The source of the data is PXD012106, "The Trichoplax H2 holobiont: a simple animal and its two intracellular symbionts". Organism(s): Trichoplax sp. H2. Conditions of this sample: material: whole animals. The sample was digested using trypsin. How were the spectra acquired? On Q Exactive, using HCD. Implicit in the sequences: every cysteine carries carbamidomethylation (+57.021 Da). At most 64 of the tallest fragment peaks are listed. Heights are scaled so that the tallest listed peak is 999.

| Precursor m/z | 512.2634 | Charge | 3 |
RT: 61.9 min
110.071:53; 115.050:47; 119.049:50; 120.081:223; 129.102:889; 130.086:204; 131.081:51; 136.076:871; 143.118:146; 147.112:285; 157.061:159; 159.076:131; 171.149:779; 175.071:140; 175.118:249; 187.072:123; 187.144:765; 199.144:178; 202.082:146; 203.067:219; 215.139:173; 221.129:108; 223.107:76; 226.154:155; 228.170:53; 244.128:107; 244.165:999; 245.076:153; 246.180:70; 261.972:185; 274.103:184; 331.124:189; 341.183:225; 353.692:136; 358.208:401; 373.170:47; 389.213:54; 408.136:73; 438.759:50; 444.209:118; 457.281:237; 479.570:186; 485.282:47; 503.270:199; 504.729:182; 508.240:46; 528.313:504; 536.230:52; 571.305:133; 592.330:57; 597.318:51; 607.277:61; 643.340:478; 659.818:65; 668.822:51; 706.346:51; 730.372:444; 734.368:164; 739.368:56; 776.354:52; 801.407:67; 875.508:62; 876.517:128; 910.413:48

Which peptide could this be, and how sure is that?
VVKDEYASDAVNPK
Estimated probability: 0.99

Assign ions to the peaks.
129.102 is y1-H2O; 130.086 is y1-NH3; 131.081 is int(AS-CO); 136.076 is imm(Y); 147.112 is y1; 159.076 is int(AS); 171.149 is a2; 175.071 is int(SD-CO); 187.072 is int(DA); 199.144 is b2; 203.067 is int(SD); 226.154 is y2-H2O; 228.170 is int(VK); 244.128 is int(KD); 244.165 is y2; 245.076 is int(DE); 274.103 is int(ASD); 341.183 is y3-NH3; 358.208 is y3; 373.170 is int(KDE); 408.136 is int(DEY); 457.281 is y4; 528.313 is y5; 536.230 is int(KDEY); 571.305 is b5; 643.340 is y6; 659.818 is y12-H2O^2+; 668.822 is y12^2+; 730.372 is y7; 734.368 is b6; 801.407 is y8

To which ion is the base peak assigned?
m/z 244.165 is labelled y2, which refers to the last 2 residues (PK), charge 1+.

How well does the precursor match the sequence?
Error +0.6 ppm vs. calculated m/z 512.2631.

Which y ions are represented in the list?
y1, y2, y3, y4, y5, y6, y7, y8 and y12.

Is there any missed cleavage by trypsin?
1 missed, following K3.